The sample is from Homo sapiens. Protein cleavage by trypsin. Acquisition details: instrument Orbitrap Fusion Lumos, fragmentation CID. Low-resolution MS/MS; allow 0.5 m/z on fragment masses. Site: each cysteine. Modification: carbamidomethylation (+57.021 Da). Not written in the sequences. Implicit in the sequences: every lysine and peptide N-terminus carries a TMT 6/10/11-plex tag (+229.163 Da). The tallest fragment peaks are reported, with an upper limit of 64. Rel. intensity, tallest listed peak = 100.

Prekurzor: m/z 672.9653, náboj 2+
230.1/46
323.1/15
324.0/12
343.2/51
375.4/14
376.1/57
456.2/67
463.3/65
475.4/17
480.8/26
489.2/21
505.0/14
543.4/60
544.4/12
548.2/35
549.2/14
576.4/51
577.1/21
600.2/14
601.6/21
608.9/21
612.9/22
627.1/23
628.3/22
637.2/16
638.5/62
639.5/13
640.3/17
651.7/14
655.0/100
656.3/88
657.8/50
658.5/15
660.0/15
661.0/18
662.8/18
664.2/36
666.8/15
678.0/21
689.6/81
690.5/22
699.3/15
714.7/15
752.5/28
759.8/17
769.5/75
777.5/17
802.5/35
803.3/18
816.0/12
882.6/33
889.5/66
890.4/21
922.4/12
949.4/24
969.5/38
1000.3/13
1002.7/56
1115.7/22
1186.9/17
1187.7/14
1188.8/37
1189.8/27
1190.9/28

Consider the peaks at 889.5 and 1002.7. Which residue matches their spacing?
Difference 113.2, in line with leucine or isoleucine (L/I) (residue mass 113.1).

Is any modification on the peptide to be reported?
None.

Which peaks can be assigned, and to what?
343.2 [b1] | 376.1 [y1] | 456.2 [b2] | 463.3 [y2] | 543.4 [b3] | 544.4 [b3 iso1] | 576.4 [y3] | 656.3 [b4] | 664.2 [parent-H2O++] | 689.6 [y4] | 690.5 [y4 iso1] | 769.5 [b5] | 802.5 [y5] | 803.3 [y5 iso1] | 882.6 [b6] | 889.5 [y6] | 890.4 [y6 iso1] | 1002.7 [y7]

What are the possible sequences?
- LLSILLSK, 85%
- ILSILLSK, 15%

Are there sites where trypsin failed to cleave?
Missed cleavages: none.